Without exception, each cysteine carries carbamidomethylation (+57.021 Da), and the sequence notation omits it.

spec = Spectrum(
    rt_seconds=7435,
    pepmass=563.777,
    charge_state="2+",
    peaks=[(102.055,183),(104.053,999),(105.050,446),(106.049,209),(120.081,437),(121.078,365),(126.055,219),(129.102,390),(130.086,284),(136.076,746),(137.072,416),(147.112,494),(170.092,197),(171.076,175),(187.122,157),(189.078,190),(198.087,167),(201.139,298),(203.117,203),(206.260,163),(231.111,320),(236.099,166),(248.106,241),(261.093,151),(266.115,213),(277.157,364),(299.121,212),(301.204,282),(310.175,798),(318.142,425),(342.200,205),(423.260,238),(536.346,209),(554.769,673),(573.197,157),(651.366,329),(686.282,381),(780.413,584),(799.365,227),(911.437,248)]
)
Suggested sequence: QSMEDLLYK
Reliability: 0.99
Mods: none | Backbone bonds with an ion: 7 of 8 | Precursor neutral mass: 1125.539 Da | Residues whose order the peaks leave open: Q1-S2
Ions assigned: {"102.055": "Imm-E", "104.053": "Imm-M", "129.102": "y1-H2O", "130.086": "y1-NH3", "136.076": "Imm-Y", "147.112": "y1", "198.087": "b2-H2O", "310.175": "y2", "342.200": "int. DLL", "423.260": "y3", "536.346": "y4", "554.769": "prec-H2O^2", "573.197": "b5-H2O", "651.366": "y5", "686.282": "b6-H2O", "780.413": "y6", "799.365": "b7-H2O", "911.437": "y7"}

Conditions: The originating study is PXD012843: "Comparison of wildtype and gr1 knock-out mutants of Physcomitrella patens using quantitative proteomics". The sample derives from Physcomitrium patens. Experimental condition: material: protonema; treatment: low light; mixed genotypes: wild type background (plastid roGFP2 sensor line) and gr1 knockout. Peptides were produced with trypsin as the protease. Precursors were fragmented using HCD; instrument: Q Exactive.